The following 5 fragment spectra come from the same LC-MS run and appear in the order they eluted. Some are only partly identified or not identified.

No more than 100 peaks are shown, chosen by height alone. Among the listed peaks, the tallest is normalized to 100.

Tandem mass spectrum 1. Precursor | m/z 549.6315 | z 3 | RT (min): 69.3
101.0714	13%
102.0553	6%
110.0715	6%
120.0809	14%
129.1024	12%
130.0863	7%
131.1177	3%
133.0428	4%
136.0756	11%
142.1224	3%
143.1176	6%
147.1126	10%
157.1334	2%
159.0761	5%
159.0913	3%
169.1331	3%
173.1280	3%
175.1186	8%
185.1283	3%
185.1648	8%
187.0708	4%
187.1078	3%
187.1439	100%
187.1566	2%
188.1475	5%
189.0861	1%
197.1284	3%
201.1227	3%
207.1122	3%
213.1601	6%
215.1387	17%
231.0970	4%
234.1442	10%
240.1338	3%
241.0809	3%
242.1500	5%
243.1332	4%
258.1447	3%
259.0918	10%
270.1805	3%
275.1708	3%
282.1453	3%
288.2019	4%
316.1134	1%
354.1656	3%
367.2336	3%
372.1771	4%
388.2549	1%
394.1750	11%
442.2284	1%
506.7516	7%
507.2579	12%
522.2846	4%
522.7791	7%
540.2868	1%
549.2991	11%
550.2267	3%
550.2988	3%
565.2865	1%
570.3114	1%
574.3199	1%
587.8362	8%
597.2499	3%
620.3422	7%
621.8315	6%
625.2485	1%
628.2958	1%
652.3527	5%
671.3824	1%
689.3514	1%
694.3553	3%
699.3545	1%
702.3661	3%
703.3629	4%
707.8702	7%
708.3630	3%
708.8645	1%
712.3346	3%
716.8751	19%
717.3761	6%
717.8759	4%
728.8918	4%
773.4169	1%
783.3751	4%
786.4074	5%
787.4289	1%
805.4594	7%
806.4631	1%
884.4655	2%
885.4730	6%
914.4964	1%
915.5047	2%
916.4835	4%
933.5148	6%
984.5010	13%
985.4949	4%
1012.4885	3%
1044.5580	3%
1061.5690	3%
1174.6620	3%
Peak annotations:
ion	m/z
Q immonium	101.0714
E immonium	102.0553
y1-H2O	129.1024
y1-NH3	130.0863
C(cam) immonium	133.0428
y1	147.1126
a2	187.1439
a2 iso1	188.1475
b2-H2O	197.1284
b2	215.1387
EE-CO internal	231.0970
y2	234.1442
EE-H2O internal	241.0809
LQ internal	242.1500
IE internal	243.1332
EE internal	259.0918
IEE-H2O internal	354.1656
IEE internal	372.1771
y3	394.1750
y4	507.2579
y8-H2O++	522.2846
y8-NH3++	522.7791
y9++	587.8362
y5	620.3422
y10++	652.3527
y11-H2O++	707.8702
y11-NH3++	708.3630
y11-NH3++ iso1	708.8645
y11++	716.8751
y11++ iso1	717.3761
y11++ iso2	717.8759
y12++	773.4169
y6	805.4594
y6 iso1	806.4631
y7-H2O	915.5047
y7-NH3	916.4835
y7	933.5148
y8-NH3	1044.5580
y8	1061.5690
y9	1174.6620
Call: TIEELQQK(cam)ILC(cam)SK (confidence 90%)
Mass error: +1.1 ppm; Intensity explained: 60%; Bonds covered: 12 of 12; Order not fixed by the main ion series: none

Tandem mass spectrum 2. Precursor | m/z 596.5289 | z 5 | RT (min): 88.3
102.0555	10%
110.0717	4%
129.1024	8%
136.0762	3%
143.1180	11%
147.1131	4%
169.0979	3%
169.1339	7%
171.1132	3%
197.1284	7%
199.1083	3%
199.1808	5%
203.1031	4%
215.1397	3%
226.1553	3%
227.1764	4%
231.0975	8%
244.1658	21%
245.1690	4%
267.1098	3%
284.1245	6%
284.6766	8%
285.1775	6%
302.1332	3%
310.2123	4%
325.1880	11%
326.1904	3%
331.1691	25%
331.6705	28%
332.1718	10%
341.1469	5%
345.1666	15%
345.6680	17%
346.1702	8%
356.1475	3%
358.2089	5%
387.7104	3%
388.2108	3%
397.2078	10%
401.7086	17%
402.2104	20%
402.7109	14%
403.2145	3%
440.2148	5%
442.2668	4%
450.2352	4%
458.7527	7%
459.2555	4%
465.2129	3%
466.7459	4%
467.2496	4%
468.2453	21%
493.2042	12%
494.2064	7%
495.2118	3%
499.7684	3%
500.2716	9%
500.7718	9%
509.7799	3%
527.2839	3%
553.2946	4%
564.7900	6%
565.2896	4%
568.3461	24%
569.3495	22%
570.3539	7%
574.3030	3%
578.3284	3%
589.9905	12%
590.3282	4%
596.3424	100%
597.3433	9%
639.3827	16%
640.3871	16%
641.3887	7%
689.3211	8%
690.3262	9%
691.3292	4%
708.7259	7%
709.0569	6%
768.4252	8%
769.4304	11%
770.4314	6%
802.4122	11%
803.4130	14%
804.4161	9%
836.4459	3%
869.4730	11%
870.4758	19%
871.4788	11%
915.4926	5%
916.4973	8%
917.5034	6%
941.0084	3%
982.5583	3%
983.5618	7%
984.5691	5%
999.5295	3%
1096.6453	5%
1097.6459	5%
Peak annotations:
ion	m/z
y1-H2O	129.1024
y1	147.1131
b2	203.1031
b9-H2O	869.4730
b9-H2O iso1	870.4758
b9-H2O iso2	871.4788
y18++	916.4973
Call: TTTVNIGSISTADGSALVKLGNTTVIC(cam)GVK selected as M+1 (confidence 30%) or ELFSPLHALNFGIGGDTTRHVLWRLK selected as M+1 (confidence 5%)

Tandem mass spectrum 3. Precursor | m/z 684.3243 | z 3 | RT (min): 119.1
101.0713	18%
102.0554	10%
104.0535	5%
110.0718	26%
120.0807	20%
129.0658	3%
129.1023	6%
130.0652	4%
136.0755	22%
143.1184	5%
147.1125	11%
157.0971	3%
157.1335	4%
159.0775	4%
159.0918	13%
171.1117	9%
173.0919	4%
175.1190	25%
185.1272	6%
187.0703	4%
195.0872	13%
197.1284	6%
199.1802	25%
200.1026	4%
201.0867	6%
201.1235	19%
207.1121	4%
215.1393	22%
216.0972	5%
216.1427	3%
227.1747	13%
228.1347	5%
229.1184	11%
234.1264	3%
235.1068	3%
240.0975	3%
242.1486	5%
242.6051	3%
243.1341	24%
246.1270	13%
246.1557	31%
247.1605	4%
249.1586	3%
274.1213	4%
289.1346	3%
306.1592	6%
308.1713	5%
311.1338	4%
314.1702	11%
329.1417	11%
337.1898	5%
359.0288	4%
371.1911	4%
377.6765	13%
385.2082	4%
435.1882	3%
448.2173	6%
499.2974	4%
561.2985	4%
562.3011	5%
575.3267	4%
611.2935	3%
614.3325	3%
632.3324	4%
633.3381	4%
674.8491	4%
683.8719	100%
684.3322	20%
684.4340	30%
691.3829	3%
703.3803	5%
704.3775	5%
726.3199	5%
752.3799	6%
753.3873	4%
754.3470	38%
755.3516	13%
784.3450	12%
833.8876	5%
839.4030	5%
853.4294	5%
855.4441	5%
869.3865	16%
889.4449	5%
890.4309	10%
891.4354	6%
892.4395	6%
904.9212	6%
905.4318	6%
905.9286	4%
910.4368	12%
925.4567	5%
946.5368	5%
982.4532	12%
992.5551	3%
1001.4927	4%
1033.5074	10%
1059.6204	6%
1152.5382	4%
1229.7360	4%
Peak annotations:
ion	m/z
Q immonium	101.0713
E immonium	102.0554
y1	175.1190
a2	215.1393
y4-NH3++	216.0972
a2 iso1	216.1427
AAV internal	242.1486
b2	243.1341
y2	246.1557
y2 iso1	247.1605
b3	314.1702
EAAV internal	371.1911
b4	385.2082
y4	448.2173
y5	561.2985
y6-H2O	614.3325
y6	632.3324
y7	703.3803
y15++	784.3450
y16++	833.8876
y9	889.4449
y18++	904.9212
Call: LEAAVAEAEQQGEAALSDAR with a sodium ion in place of a proton (+21.982 Da); the site is not settled (confidence 90%)
Protein: Keratin, type II cuticular Hb5 (KRT85, P78386); Protein's organism: Homo sapiens

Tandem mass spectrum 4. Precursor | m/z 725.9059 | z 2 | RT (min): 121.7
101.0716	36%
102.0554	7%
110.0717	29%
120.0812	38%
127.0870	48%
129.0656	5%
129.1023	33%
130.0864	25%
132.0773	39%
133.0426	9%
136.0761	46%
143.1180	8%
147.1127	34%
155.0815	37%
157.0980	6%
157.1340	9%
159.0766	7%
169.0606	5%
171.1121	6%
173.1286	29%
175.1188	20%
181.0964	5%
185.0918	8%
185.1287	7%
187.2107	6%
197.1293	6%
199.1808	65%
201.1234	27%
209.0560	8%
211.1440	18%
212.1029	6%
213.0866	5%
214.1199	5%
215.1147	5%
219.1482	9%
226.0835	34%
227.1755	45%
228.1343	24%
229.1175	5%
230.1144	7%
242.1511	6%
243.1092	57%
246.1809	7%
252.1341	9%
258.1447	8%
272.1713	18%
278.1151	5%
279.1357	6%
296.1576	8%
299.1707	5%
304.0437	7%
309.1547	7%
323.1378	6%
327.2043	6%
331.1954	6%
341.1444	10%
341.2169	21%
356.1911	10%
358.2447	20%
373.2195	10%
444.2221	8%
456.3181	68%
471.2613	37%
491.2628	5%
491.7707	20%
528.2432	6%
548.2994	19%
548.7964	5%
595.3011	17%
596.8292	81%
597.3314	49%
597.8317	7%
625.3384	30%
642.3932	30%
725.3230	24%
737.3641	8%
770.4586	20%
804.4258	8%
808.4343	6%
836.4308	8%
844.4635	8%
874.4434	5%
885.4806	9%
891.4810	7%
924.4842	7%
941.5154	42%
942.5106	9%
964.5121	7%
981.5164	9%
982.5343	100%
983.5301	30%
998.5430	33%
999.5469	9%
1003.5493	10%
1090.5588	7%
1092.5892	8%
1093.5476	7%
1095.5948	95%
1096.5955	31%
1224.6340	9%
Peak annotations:
ion	m/z
Q immonium	101.0716
y1-H2O	129.1023
y1-NH3	130.0864
y1	147.1127
a2	199.1808
b2	227.1755
y2	246.1809
QPN(deam) internal	341.1444
b3	341.2169
LNQ internal	356.1911
y4	456.3181
y8++	491.7707
y5	642.3932
PN(deam)QWPL internal	737.3641
y6	770.4586
y7	885.4806
y8	982.5343
y8 iso1	983.5301
y10	1224.6340
Call: LLNQPN(deam)QWPLVK (confidence 98%)
Mass error: -0.5 ppm; Intensity explained: 31%; Bonds covered: 9 of 11; Protein: Junction plakoglobin (JUP, P14923); Protein's organism: Homo sapiens; Order not fixed by the main ion series: P9-L10

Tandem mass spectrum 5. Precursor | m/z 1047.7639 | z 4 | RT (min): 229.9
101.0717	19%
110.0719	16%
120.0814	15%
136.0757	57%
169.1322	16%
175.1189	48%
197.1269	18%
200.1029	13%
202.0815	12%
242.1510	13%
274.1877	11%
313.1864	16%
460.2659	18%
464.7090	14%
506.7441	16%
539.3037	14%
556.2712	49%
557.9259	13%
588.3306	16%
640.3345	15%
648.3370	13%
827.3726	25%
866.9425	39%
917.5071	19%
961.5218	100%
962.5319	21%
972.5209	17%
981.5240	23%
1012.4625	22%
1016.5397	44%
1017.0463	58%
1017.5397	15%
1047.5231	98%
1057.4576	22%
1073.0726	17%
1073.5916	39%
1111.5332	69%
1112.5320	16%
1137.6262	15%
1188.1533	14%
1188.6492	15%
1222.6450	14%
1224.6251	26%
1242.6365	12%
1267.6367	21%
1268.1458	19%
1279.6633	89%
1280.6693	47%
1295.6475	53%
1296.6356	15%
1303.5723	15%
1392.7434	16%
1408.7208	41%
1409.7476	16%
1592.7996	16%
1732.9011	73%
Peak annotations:
ion	m/z
H immonium	110.0719
Y immonium	136.0757
y1	175.1189
y2	274.1877
QLA internal	313.1864
b8++	464.7090
y4	539.3037
y11++	640.3345
b7	827.3726
y17-NH3++	972.5209
y18++	1016.5397
y18++ iso1	1017.0463
y18++ iso2	1017.5397
b9	1057.4576
y19++	1073.0726
y10	1222.6450
y22++	1267.6367
y22++ iso1	1268.1458
y11	1279.6633
y11 iso1	1280.6693
y12	1392.7434
Call: HSLEC(cam)SLTETESNYC(cam)TQLAQIQAQIGALEEQLHQVR selected as M+3 (confidence 85%) or HSLEC(cam)SLTETESN(deam)YC(cam)TQLAQIQAQIGALEEQLHQVR selected as M+2 (confidence 5%)
Intensity explained: 38%; Bonds covered: 12 of 35; Protein: Keratin, type I cytoskeletal 28 (KRT28, Q7Z3Y7); Protein's organism: Homo sapiens; Order not fixed by the main ion series: H1-L7, T10-Y14, C15-Q17, A19-Q24, A27-L32, H33-Q34

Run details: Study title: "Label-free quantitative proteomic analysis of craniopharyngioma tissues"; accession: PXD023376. Taxon: Homo sapiens. Sample details: material: tumor tissue; clinical group: adamantinomatous craniopharyngioma. Enzyme: trypsin. The mass spectrometer used was Q Exactive Plus, with HCD as the fragmentation method.